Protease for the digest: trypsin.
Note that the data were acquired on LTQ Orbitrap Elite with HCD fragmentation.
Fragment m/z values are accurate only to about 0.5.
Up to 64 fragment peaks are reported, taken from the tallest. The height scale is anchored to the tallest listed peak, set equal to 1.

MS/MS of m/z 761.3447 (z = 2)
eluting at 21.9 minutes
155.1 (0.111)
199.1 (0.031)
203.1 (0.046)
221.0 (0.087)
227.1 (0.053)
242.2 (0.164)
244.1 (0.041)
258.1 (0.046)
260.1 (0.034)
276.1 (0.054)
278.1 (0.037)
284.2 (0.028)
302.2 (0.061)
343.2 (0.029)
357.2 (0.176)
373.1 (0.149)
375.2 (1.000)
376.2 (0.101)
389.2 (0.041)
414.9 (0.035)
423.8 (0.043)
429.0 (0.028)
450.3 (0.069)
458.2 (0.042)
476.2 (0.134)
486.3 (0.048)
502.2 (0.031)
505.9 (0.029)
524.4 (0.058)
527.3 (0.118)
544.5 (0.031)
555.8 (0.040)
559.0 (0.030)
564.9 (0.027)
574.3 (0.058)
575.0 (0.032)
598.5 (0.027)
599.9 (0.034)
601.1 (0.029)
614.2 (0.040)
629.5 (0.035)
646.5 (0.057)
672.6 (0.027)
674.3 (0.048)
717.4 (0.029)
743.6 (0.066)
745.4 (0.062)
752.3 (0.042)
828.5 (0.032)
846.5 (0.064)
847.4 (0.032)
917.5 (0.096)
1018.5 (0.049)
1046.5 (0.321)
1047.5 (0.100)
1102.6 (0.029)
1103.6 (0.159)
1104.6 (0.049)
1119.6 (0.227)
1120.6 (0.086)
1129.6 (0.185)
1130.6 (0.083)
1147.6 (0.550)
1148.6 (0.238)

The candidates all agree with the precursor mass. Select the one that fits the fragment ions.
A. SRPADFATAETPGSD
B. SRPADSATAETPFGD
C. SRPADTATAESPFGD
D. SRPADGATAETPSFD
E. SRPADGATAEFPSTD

A fits best.

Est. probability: 0.99
Explained peaks: 221.0 (y2), 278.1 (y3), 375.2 (y4), 476.2 (y5), 244.1 (b2), 527.3 (b5), 674.3 (b6), 745.4 (b7), 373.1 (b7++), 846.5 (b8), 917.5 (b9), 1046.5 (b10), 1147.6 (b11), 203.1 (y2-H2O), 260.1 (y3-H2O), 357.2 (y4-H2O), 458.2 (y5-H2O), 227.1 (b2-NH3), 828.5 (b8-H2O), 1129.6 (b11-H2O), 646.5 (a6), 717.4 (a7), 1018.5 (a10), 1119.6 (a11), 376.2 (y4 isotope), 847.4 (b8 isotope), 1047.5 (b10 isotope), 1148.6 (b11 isotope)